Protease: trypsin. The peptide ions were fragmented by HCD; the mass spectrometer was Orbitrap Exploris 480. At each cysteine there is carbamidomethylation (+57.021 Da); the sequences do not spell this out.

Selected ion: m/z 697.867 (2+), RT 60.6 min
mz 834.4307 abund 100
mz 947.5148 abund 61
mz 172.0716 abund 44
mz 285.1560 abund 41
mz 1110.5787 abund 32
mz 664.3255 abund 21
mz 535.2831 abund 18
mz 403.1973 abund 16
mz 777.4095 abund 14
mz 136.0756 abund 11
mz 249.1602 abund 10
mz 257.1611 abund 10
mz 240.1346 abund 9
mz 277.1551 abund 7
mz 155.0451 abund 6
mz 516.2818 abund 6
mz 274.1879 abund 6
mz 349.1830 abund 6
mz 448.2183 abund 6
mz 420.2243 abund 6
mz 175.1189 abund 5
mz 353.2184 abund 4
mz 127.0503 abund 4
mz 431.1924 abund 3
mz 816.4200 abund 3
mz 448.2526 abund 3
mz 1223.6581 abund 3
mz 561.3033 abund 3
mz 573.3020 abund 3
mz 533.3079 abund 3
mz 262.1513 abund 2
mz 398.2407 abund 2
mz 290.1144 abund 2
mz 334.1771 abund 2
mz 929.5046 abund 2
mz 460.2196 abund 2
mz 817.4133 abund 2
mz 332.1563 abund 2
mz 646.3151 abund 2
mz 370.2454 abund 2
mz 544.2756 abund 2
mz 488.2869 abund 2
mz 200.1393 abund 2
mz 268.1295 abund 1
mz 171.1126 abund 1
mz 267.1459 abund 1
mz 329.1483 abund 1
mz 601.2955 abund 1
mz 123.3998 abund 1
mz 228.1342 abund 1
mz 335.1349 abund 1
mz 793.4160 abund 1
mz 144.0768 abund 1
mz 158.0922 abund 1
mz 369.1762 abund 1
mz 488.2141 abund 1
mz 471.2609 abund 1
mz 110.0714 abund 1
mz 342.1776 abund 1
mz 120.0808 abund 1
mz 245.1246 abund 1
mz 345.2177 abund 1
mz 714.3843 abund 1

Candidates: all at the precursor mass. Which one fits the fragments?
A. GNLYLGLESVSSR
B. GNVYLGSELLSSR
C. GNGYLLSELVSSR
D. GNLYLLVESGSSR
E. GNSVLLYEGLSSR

Option: A; peptide: GNLYLGLESVSSR. b and y ions that find a matching peak: 15 for A, 5 for B, 7 for C, 11 for D and 6 for E.

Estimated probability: 99%
Explained peaks:
y1 175.1189
y2 262.1513
y3 349.1830
y4 448.2526
y5 535.2831
y6 664.3255
y7 777.4095
y8 834.4307
y9 947.5148
y10 1110.5787
y11 1223.6581
b2 172.0716
b3 285.1560
b4 448.2183
b5 561.3033
y1-NH3 158.0922
y2-NH3 245.1246
y3-NH3 332.1563
y6-H2O 646.3151
y8-H2O 816.4200
y9-H2O 929.5046
b2-NH3 155.0451
b3-H2O 267.1459
b3-NH3 268.1295
b4-NH3 431.1924
b5-NH3 544.2756
b6-NH3 601.2955
b7-NH3 714.3843
a2 144.0768
a3 257.1611
a4 420.2243
a5 533.3079
int LG 171.1126
int NL-CO 200.1393
int NL 228.1342
int LY-CO 249.1602
int LY 277.1551
int YLG 334.1771
imm Y 136.0756